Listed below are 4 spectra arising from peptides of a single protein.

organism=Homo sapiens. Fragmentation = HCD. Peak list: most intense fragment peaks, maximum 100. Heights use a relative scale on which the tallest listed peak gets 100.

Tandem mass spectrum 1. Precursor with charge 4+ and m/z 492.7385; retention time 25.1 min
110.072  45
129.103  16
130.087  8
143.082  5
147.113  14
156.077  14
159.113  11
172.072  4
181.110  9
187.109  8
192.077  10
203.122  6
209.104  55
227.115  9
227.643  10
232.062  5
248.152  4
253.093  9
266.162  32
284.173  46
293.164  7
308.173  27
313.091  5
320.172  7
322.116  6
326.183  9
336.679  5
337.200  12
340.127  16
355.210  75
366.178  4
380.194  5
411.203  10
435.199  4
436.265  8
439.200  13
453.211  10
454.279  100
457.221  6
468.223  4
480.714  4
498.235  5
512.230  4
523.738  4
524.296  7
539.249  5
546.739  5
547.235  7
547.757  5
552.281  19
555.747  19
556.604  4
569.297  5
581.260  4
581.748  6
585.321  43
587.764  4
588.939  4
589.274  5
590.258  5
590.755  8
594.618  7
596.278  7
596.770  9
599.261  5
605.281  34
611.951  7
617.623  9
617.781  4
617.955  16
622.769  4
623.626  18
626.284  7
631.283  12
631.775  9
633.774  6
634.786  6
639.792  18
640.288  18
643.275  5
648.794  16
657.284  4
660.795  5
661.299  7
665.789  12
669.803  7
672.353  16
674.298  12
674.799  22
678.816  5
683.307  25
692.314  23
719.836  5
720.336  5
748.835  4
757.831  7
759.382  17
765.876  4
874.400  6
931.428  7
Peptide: VSDHLKENNGDSSMVAHK
Reliability: 99%
Matched peaks:
ion	m/z
immonium H	110.072
y1-H2O	129.103
y1-NH3	130.087
y1	147.113
a2	159.113
internal-NG	172.072
internal-AH-CO	181.110
b2	187.109
internal-AH	209.104
y4²⁺	227.643
internal-DH	253.093
y2-H2O	266.162
y2	284.173
y5²⁺	293.164
internal-VAH	308.173
internal-SDH-H2O	322.116
y6²⁺	336.679
y3-H2O	337.200
internal-SDH	340.127
y3	355.210
internal-DHL	366.178
y7²⁺	380.194
a4	411.203
y4-H2O	436.265
b4	439.200
internal-SDHL	453.211
y4	454.279
b10-NH3²⁺	539.249
b5	552.281
y5	585.321
y16³⁺	594.618
b11-H2O²⁺	596.278
b11-NH3²⁺	596.770
b11²⁺	605.281
y17³⁺	623.626
b12-H2O²⁺	639.792
b12-NH3²⁺	640.288
b12²⁺	648.794
y6	672.353
b13-H2O²⁺	683.307
b13²⁺	692.314
b14-H2O²⁺	748.835
b14²⁺	757.831
y7	759.382
y9	931.428

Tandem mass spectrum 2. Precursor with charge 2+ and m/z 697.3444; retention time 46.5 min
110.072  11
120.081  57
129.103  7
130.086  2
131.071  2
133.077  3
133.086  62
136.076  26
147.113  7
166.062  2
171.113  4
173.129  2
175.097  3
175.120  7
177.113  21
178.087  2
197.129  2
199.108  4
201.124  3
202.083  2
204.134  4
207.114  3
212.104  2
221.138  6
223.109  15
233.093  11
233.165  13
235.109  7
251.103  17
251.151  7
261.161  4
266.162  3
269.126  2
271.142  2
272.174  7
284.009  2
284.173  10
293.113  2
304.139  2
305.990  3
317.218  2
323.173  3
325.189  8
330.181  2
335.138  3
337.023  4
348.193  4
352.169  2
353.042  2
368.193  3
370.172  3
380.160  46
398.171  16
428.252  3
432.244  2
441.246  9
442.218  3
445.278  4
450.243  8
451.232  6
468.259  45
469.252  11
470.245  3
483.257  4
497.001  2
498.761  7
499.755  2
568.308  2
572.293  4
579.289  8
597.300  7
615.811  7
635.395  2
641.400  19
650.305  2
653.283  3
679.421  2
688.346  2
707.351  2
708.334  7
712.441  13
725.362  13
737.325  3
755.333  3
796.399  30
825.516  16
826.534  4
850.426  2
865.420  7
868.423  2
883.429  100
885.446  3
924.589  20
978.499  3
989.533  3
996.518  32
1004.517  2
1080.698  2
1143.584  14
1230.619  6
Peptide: YSFLSAQEPSHK
Reliability: 99%
Matched peaks:
ion	m/z
immonium H	110.072
immonium F	120.081
y1-H2O	129.103
y1-NH3	130.086
immonium Y	136.076
y1	147.113
internal-LS-CO	173.129
internal-LS	201.124
internal-SF-CO	207.114
a2	223.109
b2-H2O	233.093
internal-FL-CO	233.165
internal-SF	235.109
b2	251.103
internal-FL	261.161
y2-H2O	266.162
y2	284.173
internal-SFL-H2O	330.181
internal-SFL	348.193
b3-H2O	380.160
b3	398.171
y8²⁺	442.218
y4-H2O	450.243
y4-NH3	451.232
y4	468.259
y9²⁺	498.761
y10²⁺	572.293
y5-H2O	579.289
y5	597.300
y11²⁺	615.811
precursor-H2O²⁺	688.346
y6-H2O	707.351
y6-NH3	708.334
y6	725.362
y7	796.399
y8-H2O	865.420
y8	883.429
y9-H2O	978.499
y9	996.518
y10	1143.584
y11	1230.619

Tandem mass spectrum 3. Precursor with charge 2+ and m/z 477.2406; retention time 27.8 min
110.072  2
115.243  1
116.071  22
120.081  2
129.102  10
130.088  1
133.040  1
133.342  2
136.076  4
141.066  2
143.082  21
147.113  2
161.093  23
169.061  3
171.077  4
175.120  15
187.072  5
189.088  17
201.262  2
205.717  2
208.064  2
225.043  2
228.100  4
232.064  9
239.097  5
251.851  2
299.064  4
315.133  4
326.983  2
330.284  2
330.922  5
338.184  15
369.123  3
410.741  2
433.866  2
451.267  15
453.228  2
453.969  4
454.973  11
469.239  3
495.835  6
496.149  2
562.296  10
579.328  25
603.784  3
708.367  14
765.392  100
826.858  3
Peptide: STGEQIYR
Reliability: 99%
Matched peaks:
ion	m/z
immonium Y	136.076
a2	161.093
internal-GE-H2O	169.061
b2-H2O	171.077
y1	175.120
internal-GE	187.072
b2	189.088
b3-H2O	228.100
internal-GEQ	315.133
y2	338.184
y3	451.267
y4-NH3	562.296
y4	579.328
y5	708.367
y6	765.392

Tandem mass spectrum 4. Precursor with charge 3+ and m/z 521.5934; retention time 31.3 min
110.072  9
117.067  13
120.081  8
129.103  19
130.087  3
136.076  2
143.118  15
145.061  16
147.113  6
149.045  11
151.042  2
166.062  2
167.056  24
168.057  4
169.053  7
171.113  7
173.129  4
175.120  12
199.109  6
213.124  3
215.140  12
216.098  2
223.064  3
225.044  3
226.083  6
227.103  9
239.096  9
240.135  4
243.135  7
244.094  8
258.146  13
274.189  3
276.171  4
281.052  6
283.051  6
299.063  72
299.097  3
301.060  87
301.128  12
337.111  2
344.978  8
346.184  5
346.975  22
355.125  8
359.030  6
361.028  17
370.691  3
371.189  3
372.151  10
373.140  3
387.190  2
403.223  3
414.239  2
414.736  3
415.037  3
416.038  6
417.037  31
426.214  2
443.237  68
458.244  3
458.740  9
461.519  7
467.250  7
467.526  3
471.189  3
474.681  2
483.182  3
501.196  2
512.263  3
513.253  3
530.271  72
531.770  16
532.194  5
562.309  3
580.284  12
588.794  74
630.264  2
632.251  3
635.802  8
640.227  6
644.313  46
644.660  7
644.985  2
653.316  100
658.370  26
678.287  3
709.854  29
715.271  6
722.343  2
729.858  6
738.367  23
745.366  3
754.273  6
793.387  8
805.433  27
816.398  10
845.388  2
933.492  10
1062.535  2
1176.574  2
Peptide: SGLENEQFKSPGNR
Reliability: 99%
Matched peaks:
ion	m/z
a2	117.067
immonium F	120.081
internal-GL-CO	143.118
b2	145.061
internal-GL	171.113
y1	175.120
internal-LE-CO	215.140
internal-EN-CO	216.098
internal-EN-H2O	226.083
b3-H2O	240.135
internal-LE	243.135
internal-EN	244.094
b3	258.146
internal-FK	276.171
y3	346.184
internal-NEQ	372.151
b4	387.190
y7²⁺	403.223
y4-NH3	426.214
y4	443.237
y8-H2O²⁺	458.244
y8-NH3²⁺	458.740
y8²⁺	467.250
internal-ENEQ	501.196
y5-H2O	512.263
y5	530.271
y9²⁺	531.770
y10-NH3²⁺	580.284
y10²⁺	588.794
y11-H2O²⁺	644.313
y11²⁺	653.316
y6	658.370
y12²⁺	709.854
y13-NH3²⁺	729.858
y13²⁺	738.367
y7	805.433
y8	933.492
y9	1062.535
y10	1176.574

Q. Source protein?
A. Protein phosphatase 1E (PPM1E, Q8WY54).

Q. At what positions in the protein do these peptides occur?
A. VSDHLKENNGDSSMVAHK (450-467), STGEQIYR (634-641), SGLENEQFKSPGNR (650-663), YSFLSAQEPSHK (688-699).

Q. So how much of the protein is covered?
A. 52 of the 755 residues, or 7%.